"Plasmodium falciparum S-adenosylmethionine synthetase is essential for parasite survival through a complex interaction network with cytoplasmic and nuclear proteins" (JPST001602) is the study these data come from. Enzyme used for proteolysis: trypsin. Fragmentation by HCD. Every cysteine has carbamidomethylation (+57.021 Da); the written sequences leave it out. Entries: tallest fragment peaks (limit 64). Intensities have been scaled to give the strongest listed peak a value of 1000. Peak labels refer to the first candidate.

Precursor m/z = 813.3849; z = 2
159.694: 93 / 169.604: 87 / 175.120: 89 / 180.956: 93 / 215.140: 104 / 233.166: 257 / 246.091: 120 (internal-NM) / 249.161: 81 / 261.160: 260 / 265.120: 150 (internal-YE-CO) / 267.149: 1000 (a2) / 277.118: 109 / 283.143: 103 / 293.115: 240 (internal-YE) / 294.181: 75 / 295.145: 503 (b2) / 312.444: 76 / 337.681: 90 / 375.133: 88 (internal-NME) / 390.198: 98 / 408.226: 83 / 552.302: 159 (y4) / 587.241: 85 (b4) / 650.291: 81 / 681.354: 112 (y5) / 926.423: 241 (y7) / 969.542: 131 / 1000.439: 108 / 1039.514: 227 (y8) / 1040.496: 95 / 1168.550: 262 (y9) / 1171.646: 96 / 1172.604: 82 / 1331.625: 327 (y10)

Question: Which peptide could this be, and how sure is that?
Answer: FFYELNMEYIEK (0.99)

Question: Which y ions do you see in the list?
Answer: y4, y5, y7, y8, y9 and y10.